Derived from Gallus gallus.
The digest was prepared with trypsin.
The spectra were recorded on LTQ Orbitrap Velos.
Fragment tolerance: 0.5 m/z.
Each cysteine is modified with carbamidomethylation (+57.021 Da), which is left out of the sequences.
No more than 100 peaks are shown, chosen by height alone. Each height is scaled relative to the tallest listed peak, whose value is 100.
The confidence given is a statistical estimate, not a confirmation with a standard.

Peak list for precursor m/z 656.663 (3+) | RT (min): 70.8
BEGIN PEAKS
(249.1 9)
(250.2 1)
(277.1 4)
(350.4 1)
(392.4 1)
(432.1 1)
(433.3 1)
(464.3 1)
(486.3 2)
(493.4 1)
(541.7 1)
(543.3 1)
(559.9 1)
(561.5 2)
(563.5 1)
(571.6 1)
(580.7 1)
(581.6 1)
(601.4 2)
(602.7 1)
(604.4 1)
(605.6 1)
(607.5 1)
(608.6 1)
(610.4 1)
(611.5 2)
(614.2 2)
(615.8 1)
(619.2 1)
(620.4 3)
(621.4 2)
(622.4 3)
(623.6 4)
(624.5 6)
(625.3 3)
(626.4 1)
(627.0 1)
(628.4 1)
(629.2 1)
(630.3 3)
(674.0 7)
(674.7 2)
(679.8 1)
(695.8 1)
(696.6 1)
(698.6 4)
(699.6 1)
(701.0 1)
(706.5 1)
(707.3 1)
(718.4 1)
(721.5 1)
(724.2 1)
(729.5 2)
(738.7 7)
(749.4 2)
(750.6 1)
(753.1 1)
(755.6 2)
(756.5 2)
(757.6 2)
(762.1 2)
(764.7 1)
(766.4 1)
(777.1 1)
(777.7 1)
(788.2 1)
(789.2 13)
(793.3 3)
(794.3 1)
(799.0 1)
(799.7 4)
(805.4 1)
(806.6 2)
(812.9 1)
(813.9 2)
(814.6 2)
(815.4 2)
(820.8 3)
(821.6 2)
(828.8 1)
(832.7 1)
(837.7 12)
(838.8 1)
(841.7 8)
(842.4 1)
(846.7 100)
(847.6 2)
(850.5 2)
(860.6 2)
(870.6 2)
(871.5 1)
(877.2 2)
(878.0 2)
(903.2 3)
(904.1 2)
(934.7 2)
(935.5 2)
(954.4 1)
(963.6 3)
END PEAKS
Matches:
#1 YIDTEVENAINGVKQM[Oxidation]K, probability 0.99
Elemental formula: C84H138N22O30S; Backbone bonds with an ion: 5 of 16
Peak assignments: 624.5 y11²⁺, 674.0 y12²⁺, 738.7 y13²⁺, 789.2 y14²⁺, 846.7 y15²⁺, 622.4 b5, 249.1 a2, 837.7 y15-H2O²⁺ or b15²⁺